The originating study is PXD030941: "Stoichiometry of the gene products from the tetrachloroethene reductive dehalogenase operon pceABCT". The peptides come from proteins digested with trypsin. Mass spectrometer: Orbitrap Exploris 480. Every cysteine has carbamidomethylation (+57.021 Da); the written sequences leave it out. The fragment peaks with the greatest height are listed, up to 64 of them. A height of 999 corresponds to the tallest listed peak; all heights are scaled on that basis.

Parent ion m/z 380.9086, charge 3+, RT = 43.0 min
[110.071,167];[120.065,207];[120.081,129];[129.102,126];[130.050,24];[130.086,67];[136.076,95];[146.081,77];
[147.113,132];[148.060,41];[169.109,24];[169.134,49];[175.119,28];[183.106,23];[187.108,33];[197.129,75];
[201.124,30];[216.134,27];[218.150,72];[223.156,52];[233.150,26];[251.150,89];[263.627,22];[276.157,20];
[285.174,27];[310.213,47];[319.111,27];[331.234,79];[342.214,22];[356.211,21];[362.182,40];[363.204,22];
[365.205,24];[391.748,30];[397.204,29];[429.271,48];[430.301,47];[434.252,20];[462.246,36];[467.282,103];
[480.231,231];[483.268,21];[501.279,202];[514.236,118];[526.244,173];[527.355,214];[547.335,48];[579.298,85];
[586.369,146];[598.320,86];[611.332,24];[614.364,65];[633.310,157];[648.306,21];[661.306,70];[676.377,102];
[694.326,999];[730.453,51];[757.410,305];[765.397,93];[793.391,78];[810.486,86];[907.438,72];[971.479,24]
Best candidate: RKTDLPVIAK [secure, 99%]
Theoretical neutral mass: 1139.7026 Da; Precursor error: +1.2 ppm; Share of listed intensity explained: 23%; Bond coverage: 6 of 9; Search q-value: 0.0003; Stretches of unproven order: R1-D4
Fragment annotation: [(147.113, "y1"), (218.150, "y2"), (331.234, "y3"), (430.301, "y4"), (527.355, "y5"), (501.279, "b4"), (614.364, "b5"), (356.211, "b6^2+"), (810.486, "b7"), (129.102, "y1-18"), (130.086, "y1-17"), (201.124, "y2-17"), (483.268, "b4-18"), (586.369, "a5")]